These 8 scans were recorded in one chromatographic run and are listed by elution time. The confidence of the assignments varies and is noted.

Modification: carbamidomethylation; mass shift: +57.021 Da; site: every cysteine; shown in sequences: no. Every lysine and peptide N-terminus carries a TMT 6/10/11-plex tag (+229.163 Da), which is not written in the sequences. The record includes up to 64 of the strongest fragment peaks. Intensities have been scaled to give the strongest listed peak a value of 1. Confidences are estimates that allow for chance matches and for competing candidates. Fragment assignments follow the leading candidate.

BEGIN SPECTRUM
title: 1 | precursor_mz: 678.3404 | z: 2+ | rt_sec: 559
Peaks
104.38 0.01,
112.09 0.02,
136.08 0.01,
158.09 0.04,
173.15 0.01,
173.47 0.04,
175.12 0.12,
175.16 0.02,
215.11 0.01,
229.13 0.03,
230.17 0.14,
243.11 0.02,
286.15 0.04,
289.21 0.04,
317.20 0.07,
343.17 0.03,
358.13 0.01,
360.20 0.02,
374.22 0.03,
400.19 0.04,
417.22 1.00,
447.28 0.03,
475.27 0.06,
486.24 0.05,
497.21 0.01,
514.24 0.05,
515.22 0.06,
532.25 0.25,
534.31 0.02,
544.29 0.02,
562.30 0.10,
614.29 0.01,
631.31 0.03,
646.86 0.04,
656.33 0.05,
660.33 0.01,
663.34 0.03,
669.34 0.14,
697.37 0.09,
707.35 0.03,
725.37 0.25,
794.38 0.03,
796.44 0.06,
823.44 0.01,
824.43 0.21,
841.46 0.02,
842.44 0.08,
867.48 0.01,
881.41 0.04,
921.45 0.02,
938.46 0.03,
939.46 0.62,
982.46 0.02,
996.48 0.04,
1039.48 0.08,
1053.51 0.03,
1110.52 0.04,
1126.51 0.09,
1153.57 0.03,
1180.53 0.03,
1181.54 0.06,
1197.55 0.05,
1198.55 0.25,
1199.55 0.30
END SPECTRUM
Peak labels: y1 175.12, y4 360.20, y5 417.22, y6 532.25, y7 631.31, y8 794.38, y9 881.41, y10 982.46, y11 1039.48, b1 317.20, b2 374.22, b3 475.27, b4 562.30, b5 725.37, b6 824.43, b7 939.46, b8 996.48, b9 1053.51, b10 1110.52, y1-NH3 158.09, y2-NH3 229.13, y3-NH3 286.15, y4-NH3 343.17, y5-NH3 400.19, y6-NH3 515.22, y7-NH3 614.29, b4-H2O 544.29, b5-H2O 707.35, b7-H2O 921.45, a1 289.21, a3 447.28, a4 534.31, a5 697.37, a6 796.44, p-H2O^2 669.34, internal-GGGA 243.11, immonium R-NH3 112.09, immonium Y 136.08, whole tag 230.17
Sequence: SGTSYVN(deam)GGGAR (99%)
Precursor mass error: -1.3 ppm | Source protein: Pectate lyase (CTHT_0049540, G0SBA7) | Protein positions: 148-159 | Taxon: Chaetomium thermophilum

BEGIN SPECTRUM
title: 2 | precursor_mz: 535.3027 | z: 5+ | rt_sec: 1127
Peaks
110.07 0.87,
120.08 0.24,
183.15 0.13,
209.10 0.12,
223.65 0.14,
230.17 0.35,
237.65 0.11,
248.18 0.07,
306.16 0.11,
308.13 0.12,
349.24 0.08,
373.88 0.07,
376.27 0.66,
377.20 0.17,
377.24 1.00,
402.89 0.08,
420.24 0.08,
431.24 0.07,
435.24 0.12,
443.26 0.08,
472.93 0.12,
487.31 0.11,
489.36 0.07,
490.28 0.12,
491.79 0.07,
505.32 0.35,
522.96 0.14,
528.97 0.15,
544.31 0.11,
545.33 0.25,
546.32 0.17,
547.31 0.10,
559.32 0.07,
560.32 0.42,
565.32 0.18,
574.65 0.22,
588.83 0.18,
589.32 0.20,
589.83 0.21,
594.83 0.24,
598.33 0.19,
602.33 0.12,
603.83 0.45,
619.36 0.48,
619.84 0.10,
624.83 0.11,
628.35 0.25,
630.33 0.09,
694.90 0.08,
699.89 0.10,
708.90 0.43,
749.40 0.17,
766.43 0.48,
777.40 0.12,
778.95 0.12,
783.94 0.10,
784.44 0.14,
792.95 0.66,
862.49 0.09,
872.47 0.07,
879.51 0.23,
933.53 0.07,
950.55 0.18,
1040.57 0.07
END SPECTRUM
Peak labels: y1 376.27, y2 505.32, y3 619.36, y4 766.43, y5 879.51, y6 950.55, y7^2 544.31, y9^2 628.35, b1 377.24, b3 545.33, b6^2 443.26, b7^2 491.79, b8^2 560.32, b8^3 373.88, b9^2 603.83, b9^3 402.89, b10^3 435.24, b11^2 708.90, b11^3 472.93, b13^2 792.95, b13^3 528.97, b14^3 574.65, b15^3 598.33, y2-H2O 487.31, y3-NH3 602.33, y4-NH3 749.40, y5-NH3 862.49, y6-NH3 933.53, y9-NH3^2 619.84, b9-H2O^2 594.83, b11-H2O^2 699.89, b13-H2O^2 783.94, a1 349.24, internal-AH 209.10, internal-PAH 306.16, internal-PAHA 377.20, internal-PAHAL 490.28, immonium H 110.07, immonium F 120.08, whole tag 230.17, b13-H2O^2 isotope 784.44
Sequence: FPAPSRPHSPLPAHALFNEK via the M+1 peak (99%)
Source protein: ATP citrate synthase (CTHT_0015950, G0S246) | Protein positions: 22-41 | Taxon: Chaetomium thermophilum

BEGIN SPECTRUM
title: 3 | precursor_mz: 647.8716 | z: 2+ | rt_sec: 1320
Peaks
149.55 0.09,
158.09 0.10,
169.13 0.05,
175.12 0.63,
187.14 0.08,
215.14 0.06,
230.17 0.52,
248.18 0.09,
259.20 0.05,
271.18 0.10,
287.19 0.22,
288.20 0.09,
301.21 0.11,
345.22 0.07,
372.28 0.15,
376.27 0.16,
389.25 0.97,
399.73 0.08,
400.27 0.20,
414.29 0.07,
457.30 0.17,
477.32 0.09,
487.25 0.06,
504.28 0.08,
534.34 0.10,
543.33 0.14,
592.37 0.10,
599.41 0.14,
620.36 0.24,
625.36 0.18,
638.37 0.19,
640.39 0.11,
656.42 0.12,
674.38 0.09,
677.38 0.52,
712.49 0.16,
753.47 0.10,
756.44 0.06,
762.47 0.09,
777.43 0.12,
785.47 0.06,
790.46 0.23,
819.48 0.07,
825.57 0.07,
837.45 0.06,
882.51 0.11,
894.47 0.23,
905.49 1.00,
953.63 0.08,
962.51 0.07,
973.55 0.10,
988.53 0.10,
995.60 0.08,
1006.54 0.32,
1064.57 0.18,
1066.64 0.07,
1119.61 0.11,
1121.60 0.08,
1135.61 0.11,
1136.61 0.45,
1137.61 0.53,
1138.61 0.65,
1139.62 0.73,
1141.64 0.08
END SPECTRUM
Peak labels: y1 175.12, y2 288.20, y3 389.25, y4 504.28, y6 674.38, y7 837.45, y8 894.47, b1 287.19, b2 400.27, b3 457.30, b4 620.36, b5 677.38, b6 790.46, b7 905.49, b8 1006.54, y1-NH3 158.09, y2-NH3 271.18, y4-NH3 487.25, b8-H2O 988.53, a1 259.20, a2 372.28, a4 592.37, a6 762.47, p-H2O^2 638.37, internal-TI-CO 187.14, internal-TI 215.14, whole tag 230.17
Sequence: GLGYGIDTIR via the M+1 peak (99%)
Source protein: 2-oxoisovalerate dehydrogenase subunit alpha (CTHT_0043530, G0S8V2) | Protein positions: 299-308 | Taxon: Chaetomium thermophilum

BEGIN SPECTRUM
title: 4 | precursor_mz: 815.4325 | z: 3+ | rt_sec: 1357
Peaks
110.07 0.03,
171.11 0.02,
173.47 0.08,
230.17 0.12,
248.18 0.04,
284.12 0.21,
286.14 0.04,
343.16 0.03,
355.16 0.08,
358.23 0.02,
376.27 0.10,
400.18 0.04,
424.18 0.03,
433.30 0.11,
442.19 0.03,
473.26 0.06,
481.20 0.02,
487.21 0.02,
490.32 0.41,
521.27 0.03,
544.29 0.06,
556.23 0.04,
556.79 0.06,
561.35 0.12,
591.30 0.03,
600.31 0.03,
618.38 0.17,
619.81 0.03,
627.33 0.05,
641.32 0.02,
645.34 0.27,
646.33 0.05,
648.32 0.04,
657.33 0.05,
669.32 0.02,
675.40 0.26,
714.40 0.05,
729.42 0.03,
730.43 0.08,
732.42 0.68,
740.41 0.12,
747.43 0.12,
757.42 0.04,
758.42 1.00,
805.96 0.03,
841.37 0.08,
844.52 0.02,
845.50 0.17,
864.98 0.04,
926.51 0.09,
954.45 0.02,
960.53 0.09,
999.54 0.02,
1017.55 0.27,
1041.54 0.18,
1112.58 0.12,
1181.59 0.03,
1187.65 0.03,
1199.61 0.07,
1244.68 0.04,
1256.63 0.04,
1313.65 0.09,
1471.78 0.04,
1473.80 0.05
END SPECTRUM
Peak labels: y1 376.27, y2 433.30, y3 490.32, y4 561.35, y5 618.38, y6 675.40, y7 732.42, y8 845.50, y9 960.53, y10 1017.55, y12 1187.65, y13 1244.68, b1 358.23, b2 473.26, b3 544.29, b4 645.34, b5 758.42, b7 926.51, b8 1041.54, b9 1112.58, b10 1199.61, b11 1256.63, b12 1313.65, y10-H2O 999.54, b4-H2O 627.33, b5-H2O 740.41, b10-H2O 1181.59, a5 730.43, internal-GL 171.11, internal-PAD 284.12, internal-LGD 286.14, internal-GLGD 343.16, internal-PADA 355.16, internal-PADAS 442.19, whole tag 230.17
Sequence: QDATLPADASGGLGDLGGGAGGK via the M+1 peak (99%)
Source protein: Protein kinase domain-containing protein (CTHT_0041300, G0SA79) | Protein positions: 520-542 | Taxon: Chaetomium thermophilum

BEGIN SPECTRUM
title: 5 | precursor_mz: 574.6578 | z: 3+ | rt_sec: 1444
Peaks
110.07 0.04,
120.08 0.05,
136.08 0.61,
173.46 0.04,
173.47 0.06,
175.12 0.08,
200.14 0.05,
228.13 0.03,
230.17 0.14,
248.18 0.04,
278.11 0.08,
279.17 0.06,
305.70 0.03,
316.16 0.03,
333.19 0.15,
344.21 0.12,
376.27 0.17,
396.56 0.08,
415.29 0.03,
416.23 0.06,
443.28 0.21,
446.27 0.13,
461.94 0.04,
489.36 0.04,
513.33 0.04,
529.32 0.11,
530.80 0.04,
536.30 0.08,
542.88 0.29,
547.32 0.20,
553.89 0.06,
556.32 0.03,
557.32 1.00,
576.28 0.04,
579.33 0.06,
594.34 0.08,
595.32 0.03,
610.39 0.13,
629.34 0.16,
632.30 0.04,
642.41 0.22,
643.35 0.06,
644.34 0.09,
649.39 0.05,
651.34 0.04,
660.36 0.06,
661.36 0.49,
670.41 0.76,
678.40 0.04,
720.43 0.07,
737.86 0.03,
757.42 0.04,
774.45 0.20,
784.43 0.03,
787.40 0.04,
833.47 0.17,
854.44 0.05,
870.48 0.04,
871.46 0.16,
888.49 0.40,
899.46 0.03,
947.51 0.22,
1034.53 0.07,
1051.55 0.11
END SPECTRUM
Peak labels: y1 175.12, y3 333.19, y4 446.27, y5 547.32, y6 661.36, y7 774.45, y8 888.49, y9 1051.55, b1 344.21, b2 443.28, b3 557.32, b4 670.41, b5 833.47, b6 947.51, y3-NH3 316.16, y6-H2O 643.35, y6-NH3 644.34, y7-NH3 757.42, y8-H2O 870.48, y8-NH3 871.46, y9-NH3 1034.53, a2 415.29, a4 642.41, internal-NI-CO 200.14, internal-NI 228.13, internal-YN 278.11, immonium Y 136.08, whole tag 230.17
Sequence: NVNIYNLNTIGTR via the M+1 peak (99%)
Source protein: Exo-beta-1,3-glucanase-like protein (CTHT_0043120, G0SAQ5) | Protein positions: 658-670 | Taxon: Chaetomium thermophilum

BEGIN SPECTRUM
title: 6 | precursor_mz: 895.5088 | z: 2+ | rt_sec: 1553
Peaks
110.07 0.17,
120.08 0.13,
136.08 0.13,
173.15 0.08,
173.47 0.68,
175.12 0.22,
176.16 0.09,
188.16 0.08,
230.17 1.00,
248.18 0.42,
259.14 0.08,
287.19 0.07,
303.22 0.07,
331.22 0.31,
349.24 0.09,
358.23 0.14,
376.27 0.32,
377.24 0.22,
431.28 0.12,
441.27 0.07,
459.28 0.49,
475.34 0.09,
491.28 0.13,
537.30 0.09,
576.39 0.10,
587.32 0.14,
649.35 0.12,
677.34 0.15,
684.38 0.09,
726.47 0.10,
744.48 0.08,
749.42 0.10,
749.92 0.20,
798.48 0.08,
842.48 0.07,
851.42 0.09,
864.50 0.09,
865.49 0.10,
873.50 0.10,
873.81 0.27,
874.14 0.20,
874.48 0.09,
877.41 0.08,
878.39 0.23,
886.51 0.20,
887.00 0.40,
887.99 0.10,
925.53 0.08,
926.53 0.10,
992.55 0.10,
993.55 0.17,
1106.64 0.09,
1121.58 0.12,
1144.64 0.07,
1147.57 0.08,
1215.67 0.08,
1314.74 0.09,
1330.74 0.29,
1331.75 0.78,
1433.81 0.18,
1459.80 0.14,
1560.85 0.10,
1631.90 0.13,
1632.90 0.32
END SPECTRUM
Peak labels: y1 175.12, y8 864.50, y9 992.55, y12 1330.74, b1 331.22, b2 459.28, b4 684.38, b6 925.53, y2-NH3 259.14, y11-H2O 1215.67, b2-H2O 441.27, a1 303.22, a2 431.28, immonium F 120.08, whole tag 230.17, b6 isotope 926.53, y9 isotope 993.55, y12 isotope 1331.75
Sequence: TQPQLQFAAVSLTR via the M+1 peak (80%); another sequence or form (20%)

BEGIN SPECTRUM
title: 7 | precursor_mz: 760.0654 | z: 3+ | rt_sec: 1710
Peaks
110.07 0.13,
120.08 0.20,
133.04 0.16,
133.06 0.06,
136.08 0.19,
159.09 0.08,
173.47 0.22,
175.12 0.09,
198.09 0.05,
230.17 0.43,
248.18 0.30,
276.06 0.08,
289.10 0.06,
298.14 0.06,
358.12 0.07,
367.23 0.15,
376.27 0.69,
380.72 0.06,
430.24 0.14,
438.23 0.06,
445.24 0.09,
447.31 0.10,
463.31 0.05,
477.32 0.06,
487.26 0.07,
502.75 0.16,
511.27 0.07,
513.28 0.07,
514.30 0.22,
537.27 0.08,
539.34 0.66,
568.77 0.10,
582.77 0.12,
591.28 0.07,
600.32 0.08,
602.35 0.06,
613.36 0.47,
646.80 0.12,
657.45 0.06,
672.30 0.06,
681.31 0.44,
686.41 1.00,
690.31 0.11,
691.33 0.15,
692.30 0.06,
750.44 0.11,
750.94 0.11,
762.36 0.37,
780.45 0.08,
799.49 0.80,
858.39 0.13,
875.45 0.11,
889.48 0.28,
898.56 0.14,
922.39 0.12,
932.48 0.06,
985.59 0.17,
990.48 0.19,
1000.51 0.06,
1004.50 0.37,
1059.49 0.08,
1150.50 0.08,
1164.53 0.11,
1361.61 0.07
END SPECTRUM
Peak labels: y1 376.27, y2 539.34, y3 686.41, y4 799.49, y5 898.56, y6 985.59, b1 367.23, b2 514.30, b3 613.36, b4^2 380.72, b5 889.48, b5^2 445.24, b6 1004.50, b6^2 502.75, b7 1164.53, b7^2 582.77, b8^2 646.80, b9^2 690.31, b9-H2O 1361.61, b9-H2O^2 681.31, internal-DC 276.06, internal-CQ 289.10, immonium H 110.07, immonium F 120.08, immonium C(cam) 133.04, immonium Y 136.08, whole tag 230.17
Sequence: HFVFEDCQSVIFYK via the M+1 peak (99%)
Source protein: Uncharacterized protein (CTHT_0050330, G0SD06) | Protein positions: 39-52 | Taxon: Chaetomium thermophilum

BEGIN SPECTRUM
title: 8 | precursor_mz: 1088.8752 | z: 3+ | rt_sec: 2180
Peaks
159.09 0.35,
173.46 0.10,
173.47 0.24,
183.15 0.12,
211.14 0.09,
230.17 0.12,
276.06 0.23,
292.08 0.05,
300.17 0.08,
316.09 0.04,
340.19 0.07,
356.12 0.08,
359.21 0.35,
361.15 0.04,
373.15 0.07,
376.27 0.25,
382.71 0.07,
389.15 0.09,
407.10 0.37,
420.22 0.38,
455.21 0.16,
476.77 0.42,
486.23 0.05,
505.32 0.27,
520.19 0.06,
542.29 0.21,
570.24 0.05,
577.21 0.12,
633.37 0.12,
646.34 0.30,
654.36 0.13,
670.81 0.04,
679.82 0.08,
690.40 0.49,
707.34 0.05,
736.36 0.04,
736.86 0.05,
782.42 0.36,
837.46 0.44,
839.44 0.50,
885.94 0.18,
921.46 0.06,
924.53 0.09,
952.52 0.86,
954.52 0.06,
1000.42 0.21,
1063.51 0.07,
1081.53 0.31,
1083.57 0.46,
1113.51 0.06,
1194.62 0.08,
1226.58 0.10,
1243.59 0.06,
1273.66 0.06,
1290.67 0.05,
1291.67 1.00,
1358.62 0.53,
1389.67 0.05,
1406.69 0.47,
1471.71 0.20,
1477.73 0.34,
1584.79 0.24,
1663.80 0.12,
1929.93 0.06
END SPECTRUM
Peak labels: y1 376.27, y2 505.32, y3 633.37, y4 690.40, y5 837.46, y7 1081.53, y8 1194.62, y9 1291.67, y9^2 646.34, y10 1406.69, y11 1477.73, b1 359.21, b4 654.36, b5 782.42, b6 839.44, b7 952.52, b8 1083.57, b9 1243.59, b10 1358.62, b11 1471.71, b12 1584.79, y7-H2O 1063.51, y9-H2O 1273.66, y10-NH3 1389.67, a7 924.53, internal-PL-CO 183.15, internal-PL 211.14, internal-CD 276.06, internal-MC 292.08, internal-PLE 340.19, internal-CDI 389.15, internal-MCD 407.10, internal-DPLE 455.21, internal-LMCD 520.19, immonium W 159.09, whole tag 230.17
Sequence: EPPTQGLMCDILW(ox)ADPLEDFGQEK via the M+1 peak (99%)
Source protein: Serine/threonine-protein phosphatase (CTHT_0067500, G0SGT5) | Protein positions: 261-284 | Taxon: Chaetomium thermophilum

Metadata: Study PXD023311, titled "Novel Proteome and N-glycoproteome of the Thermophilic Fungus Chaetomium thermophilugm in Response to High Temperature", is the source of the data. This one is from Thermochaetoides thermophila. The sample: strain: CGMCC 3.17990; material: mycelium; medium: CCM medium; time: 3 days growth; temperature: 30, 50 and 55 °C mixed in one TMT set; fraction: 11. The protease used was trypsin. Acquired on Q Exactive Plus with HCD.